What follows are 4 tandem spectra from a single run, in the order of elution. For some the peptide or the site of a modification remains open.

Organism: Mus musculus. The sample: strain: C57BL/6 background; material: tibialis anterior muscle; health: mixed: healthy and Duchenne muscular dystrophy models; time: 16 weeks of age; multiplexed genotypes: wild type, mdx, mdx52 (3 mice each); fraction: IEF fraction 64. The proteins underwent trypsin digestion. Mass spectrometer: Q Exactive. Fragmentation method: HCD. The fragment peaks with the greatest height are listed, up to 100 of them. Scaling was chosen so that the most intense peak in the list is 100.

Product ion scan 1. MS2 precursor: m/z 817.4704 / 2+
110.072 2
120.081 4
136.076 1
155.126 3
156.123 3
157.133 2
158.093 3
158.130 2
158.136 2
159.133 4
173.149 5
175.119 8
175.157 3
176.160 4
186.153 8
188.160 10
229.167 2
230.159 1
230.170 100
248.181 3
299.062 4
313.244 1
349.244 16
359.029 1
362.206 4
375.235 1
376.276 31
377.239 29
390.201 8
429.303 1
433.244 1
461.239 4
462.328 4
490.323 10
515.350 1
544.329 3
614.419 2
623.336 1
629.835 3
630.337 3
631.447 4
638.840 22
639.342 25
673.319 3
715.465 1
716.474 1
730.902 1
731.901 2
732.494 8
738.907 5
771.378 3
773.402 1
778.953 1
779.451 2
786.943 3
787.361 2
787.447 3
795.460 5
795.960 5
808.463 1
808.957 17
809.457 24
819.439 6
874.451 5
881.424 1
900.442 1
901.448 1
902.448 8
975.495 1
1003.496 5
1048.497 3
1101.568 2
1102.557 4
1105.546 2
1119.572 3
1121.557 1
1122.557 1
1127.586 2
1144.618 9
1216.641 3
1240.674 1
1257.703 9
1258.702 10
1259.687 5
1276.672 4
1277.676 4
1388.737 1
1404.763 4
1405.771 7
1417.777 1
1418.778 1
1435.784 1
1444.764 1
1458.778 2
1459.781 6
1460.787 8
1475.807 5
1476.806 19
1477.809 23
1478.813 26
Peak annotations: 376.28 -> y1 +K[TMT6plex], 631.45 -> y3 +VR, 732.49 -> y4 +T, 1144.62 -> y8, 1257.70 -> y9 +L, 377.24 -> b1 +[TMT6plex]-F, 490.32 -> b2 +L, 773.40 -> b5 +GD[Dehydrated]E, 902.45 -> b6 +E, 1003.50 -> b7 +T, 1102.56 -> b8 +V, 629.84 -> b9²⁺ +R, 515.35 -> y2-NH3, 614.42 -> y3-NH3, 715.47 -> y4-NH3, 1127.59 -> y8-NH3, 349.24 -> a1, 462.33 -> a2, 874.45 -> a6, 975.50 -> a7, 808.46 -> precursor-H2O²⁺, 808.96 -> precursor-NH3²⁺, 120.08 -> Imm-F, 230.17 -> tag ion, 630.34 -> b9²⁺ 13C, 809.46 -> precursor-NH3²⁺ 13C, 1258.70 -> y9 13C
Peptide: [TMT6plex]-FLGD[Dehydrated]EETVRK[TMT6plex] - 0.80; alternatively [TMT6plex]-FLGDE[Dehydrated]ETVRK[TMT6plex] - 0.05; alternatively another sequence or form - 0.15
The fragments leave the site open.
Precursor neutral mass: 1632.926 Da

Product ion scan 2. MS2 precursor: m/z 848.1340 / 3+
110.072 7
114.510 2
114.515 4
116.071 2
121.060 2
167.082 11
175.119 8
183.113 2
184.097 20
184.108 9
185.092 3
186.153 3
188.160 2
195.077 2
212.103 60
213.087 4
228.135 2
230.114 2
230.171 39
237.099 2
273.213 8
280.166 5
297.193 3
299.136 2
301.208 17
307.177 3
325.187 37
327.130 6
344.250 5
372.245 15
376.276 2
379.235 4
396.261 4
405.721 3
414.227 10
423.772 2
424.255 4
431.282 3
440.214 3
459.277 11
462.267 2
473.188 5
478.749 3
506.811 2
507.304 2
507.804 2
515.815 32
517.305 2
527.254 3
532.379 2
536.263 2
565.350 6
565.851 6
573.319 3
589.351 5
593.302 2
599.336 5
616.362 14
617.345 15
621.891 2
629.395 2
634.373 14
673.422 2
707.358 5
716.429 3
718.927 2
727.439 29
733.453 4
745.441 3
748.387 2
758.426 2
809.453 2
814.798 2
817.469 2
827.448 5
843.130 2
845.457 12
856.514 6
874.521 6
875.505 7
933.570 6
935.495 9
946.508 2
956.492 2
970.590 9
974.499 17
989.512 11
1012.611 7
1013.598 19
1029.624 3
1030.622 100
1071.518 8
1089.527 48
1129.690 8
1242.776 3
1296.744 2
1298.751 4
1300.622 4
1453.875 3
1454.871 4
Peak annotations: 175.12 -> y1 +R, 532.38 -> y2 +K[TMT6plex], 733.45 -> y4 +SN, 423.77 -> y5²⁺ +I, 933.57 -> y6 +S, 1030.62 -> y7 +P, 515.82 -> y7²⁺, 1129.69 -> y8 +V, 565.35 -> y8²⁺, 1242.78 -> y9 +L, 621.89 -> y9²⁺, 1453.88 -> y11 +PN, 727.44 -> y11²⁺, 301.21 -> b1 +[TMT6plex]-A, 372.25 -> b2 +A, 459.28 -> b3 +S, 617.35 -> b5 +GT, 845.46 -> b6 +K[Succinyl], 974.50 -> b7 +E, 1089.53 -> b8 +D, 1300.62 -> b10 +PN, 707.36 -> b11²⁺ +L, 629.40 -> y3-NH3, 716.43 -> y4-NH3, 1012.61 -> y7-H2O, 1013.60 -> y7-NH3, 506.81 -> y7-H2O²⁺, 507.30 -> y7-NH3²⁺, 718.93 -> y11-NH3²⁺, 599.34 -> b5-H2O, 827.45 -> b6-H2O, 414.23 -> b6-H2O²⁺, 956.49 -> b7-H2O, 478.75 -> b7-H2O²⁺, 1071.52 -> b8-H2O, 536.26 -> b8-H2O²⁺, 273.21 -> a1, 344.25 -> a2, 431.28 -> a3, 589.35 -> a5, 817.47 -> a6, 946.51 -> a7, 167.08 -> int(PS-H2O), 184.11 -> int(PN-CO), 185.09 -> int(PS), 212.10 -> int(PN), 213.09 -> int(DP), 228.14 -> int(NL), 325.19 -> int(PNL), 327.13 -> int(DPN), 424.26 -> int(PNLV), 440.21 -> int(DPNL), 473.19 -> int(K[Succinyl]ED), 856.51 -> int(PSISNK[TMT6plex]), 230.17 -> tag ion, 507.80 -> y7-NH3²⁺ 13C, 565.85 -> y8²⁺ 13C, 1454.87 -> y11 13C
Peptide: [TMT6plex]-AASGTK[Succinyl]EDPNLVPSISNK[TMT6plex]R - 0.90
Calculated mass: 2541.3804 Da
Intensity explained: 78%
Bond coverage: 15 of 18
Precursor neutral mass: 2541.380 Da

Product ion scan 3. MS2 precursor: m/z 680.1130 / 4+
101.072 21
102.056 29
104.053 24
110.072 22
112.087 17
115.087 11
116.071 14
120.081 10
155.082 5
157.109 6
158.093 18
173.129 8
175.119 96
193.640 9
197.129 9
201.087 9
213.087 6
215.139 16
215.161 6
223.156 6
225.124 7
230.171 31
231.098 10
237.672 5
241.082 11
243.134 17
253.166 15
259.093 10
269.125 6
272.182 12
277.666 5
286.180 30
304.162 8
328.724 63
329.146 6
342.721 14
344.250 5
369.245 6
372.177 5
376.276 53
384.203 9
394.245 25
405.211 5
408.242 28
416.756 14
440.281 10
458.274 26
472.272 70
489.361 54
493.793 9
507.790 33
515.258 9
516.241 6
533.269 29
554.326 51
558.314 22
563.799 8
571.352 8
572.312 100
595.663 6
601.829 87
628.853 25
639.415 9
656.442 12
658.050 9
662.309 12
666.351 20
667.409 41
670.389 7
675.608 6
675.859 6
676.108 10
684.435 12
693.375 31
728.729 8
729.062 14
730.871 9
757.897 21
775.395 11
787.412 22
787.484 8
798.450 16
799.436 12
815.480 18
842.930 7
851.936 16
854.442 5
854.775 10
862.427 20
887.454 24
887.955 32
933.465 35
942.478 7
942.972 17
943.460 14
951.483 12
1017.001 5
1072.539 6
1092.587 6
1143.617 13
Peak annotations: 175.12 -> y1 +R, 304.16 -> y2 +E, 405.21 -> y3 +T, 533.27 -> y4 +Q, 662.31 -> y5 +E, 775.40 -> y6 +L, 862.43 -> y7 +S, 933.47 -> y8 +A, 601.83 -> y10²⁺ +LR, 666.35 -> y11²⁺ +E, 730.87 -> y12²⁺ +E, 787.41 -> y13²⁺ +I, 851.94 -> y14²⁺ +E, 887.45 -> y15²⁺ +A, 951.48 -> y16²⁺ +Q, 1017.00 -> y17²⁺ +M, 193.64 -> b1²⁺ +[TMT6plex]-R, 571.35 -> b3 +AN, 286.18 -> b3²⁺, 684.44 -> b4 +L, 342.72 -> b4²⁺, 815.48 -> b5 +M, 408.24 -> b5²⁺, 472.27 -> b6²⁺ +Q, 507.79 -> b7²⁺ +A, 1143.62 -> b8 +E, 572.31 -> b8²⁺, 628.85 -> b9²⁺ +I, 693.38 -> b10²⁺ +E, 757.90 -> b11²⁺ +E, 1092.59 -> b17²⁺, 728.73 -> b17³⁺, 157.11 -> y1-H2O, 158.09 -> y1-NH3, 515.26 -> y4-H2O, 516.24 -> y4-NH3, 1072.54 -> y9-NH3, 842.93 -> y14-H2O²⁺, 942.48 -> y16-H2O²⁺, 942.97 -> y16-NH3²⁺, 440.28 -> b2-NH3, 554.33 -> b3-NH3, 277.67 -> b3-NH3²⁺, 667.41 -> b4-NH3, 798.45 -> b5-NH3, 563.80 -> b8-NH3²⁺, 656.44 -> a4, 787.48 -> a5, 675.61 -> precursor-NH3⁴⁺, 201.09 -> int(AE), 213.09 -> int(TE-H2O), 215.14 -> int(EI-CO), 225.12 -> int(EI-H2O), 231.10 -> int(TE), 241.08 -> int(EE-H2O), 243.13 -> int(EI), 259.09 -> int(EE), 329.15 -> int(QAE), 372.18 -> int(EIE), 101.07 -> Imm-Q, 102.06 -> Imm-E, 104.05 -> Imm-M, 112.09 -> Imm-R-NH3, 230.17 -> tag ion, 675.86 -> precursor-NH3⁴⁺ 13C, 676.11 -> precursor-NH3⁴⁺ 13C2, 729.06 -> b17³⁺ 13C, 887.96 -> y15²⁺ 13C
Peptide: [TMT6plex]-RANLMQAEIEELRASLEQTER selected as M+1 - 0.99
Calculated mass: 2715.4177 Da
Intensity explained: 73%
Bond coverage: 18 of 20
Organism: Mus musculus
Precursor neutral mass: 2716.423 Da (M+1 peak)

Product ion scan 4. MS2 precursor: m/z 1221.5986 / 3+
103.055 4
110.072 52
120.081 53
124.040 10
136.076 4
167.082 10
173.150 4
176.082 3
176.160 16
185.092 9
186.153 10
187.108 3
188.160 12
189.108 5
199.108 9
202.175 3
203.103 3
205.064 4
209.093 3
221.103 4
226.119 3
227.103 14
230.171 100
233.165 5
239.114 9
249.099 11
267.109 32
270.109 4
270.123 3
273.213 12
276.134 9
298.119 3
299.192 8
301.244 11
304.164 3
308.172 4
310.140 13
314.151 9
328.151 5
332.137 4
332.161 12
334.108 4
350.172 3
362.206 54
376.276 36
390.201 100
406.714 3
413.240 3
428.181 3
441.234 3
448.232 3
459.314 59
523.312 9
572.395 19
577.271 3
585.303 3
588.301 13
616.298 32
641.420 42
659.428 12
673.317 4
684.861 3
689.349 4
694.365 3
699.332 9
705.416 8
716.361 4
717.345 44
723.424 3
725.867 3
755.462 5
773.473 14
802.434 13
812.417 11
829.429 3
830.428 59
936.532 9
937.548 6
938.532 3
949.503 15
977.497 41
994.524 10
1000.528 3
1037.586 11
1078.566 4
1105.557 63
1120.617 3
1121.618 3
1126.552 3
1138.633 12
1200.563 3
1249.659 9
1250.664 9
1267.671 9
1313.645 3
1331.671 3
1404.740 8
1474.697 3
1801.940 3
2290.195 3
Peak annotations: 376.28 -> y1 +K[TMT6plex], 523.31 -> y2 +M[Oxidation], 723.42 -> y4 +SI, 1000.53 -> y6 +YN, 1331.67 -> y9 +ETT, 390.20 -> b1 +[TMT6plex]-C[Carbamidomethyl], 616.30 -> b3 +PE, 717.35 -> b4 +T, 830.43 -> b5 +L, 977.50 -> b6 +F, 1105.56 -> b7 +Q, 459.31 -> y2-CH4SO, 572.40 -> y3-CH4SO, 659.43 -> y4-CH4SO, 705.42 -> y4-H2O, 773.47 -> y5-CH4SO, 936.53 -> y6-CH4SO, 1037.59 -> y7-CH4SO, 1138.63 -> y8-CH4SO, 1267.67 -> y9-CH4SO, 1404.74 -> y10-CH4SO, 725.87 -> y10-H2O²⁺, 699.33 -> b4-H2O, 812.42 -> b5-H2O, 362.21 -> a1, 588.30 -> a3, 689.35 -> a4, 802.43 -> a5, 949.50 -> a6, 167.08 -> int(PS-H2O), 185.09 -> int(PS), 199.11 -> int(PE-CO), 203.10 -> int(TT), 209.09 -> int(PE-H2O), 226.12 -> int(QP), 227.10 -> int(PE), 239.11 -> int(HE-CO), 249.10 -> int(HE-H2O), 267.11 -> int(HE), 276.13 -> int(FQ), 308.17 -> int(GIH), 310.14 -> int(PET-H2O), 314.15 -> int(PSF-H2O), 328.15 -> int(PET), 332.16 -> int(PSF), 441.23 -> int(PETL), 716.36 -> int(PETLFQ), 110.07 -> Imm-H, 120.08 -> Imm-F, 136.08 -> Imm-Y, 230.17 -> tag ion
Peptide: [TMT6plex]-C[Carbamidomethyl]PETLFQPSFIGMESAGIHETTYNSIM[Oxidation]K[TMT6plex] - 0.90
Calculated mass: 3661.7872 Da
Intensity explained: 79%
Bond coverage: 11 of 27
Precursor neutral mass: 3661.774 Da